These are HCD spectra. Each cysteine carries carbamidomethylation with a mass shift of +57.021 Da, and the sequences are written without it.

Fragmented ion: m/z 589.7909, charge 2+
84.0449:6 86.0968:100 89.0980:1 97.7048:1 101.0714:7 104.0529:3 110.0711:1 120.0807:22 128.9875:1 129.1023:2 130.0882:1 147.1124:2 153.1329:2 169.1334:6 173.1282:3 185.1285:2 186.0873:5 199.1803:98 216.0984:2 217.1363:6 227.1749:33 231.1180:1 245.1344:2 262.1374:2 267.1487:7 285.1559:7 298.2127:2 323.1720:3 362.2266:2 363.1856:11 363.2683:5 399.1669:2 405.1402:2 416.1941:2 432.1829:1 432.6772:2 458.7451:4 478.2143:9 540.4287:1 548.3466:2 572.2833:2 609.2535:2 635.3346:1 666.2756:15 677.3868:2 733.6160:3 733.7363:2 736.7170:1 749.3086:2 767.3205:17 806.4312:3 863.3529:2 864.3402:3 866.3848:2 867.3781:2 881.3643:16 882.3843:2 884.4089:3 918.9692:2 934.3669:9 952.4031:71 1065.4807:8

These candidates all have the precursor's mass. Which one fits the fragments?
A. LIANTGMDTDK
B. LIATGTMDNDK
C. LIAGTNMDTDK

Answer: A, LIANTGMDTDK. How many b and y ions match? 12 for A, 7 for B and 10 for C.

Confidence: high, 99%
Identified fragments:
ion	m/z
y1 +K	147.11
y2 +D	262.14
y3 +T	363.19
y4 +D	478.21
y5 +M	609.25
y6 +G	666.28
y7 +T	767.32
y8 +N	881.36
y9 +A	952.40
y10 +I	1065.48
b2 +LI	227.17
b3 +A	298.21
y1-H2O	129.10
y1-NH3	130.09
y7-H2O	749.31
y8-H2O	863.35
y8-NH3	864.34
y8-H2O++	432.18
y8-NH3++	432.68
a2	199.18
int IA	185.13
int AN	186.09
int NT	216.10
int TGMD	405.14
imm(L/I)	86.10
imm(M)	104.05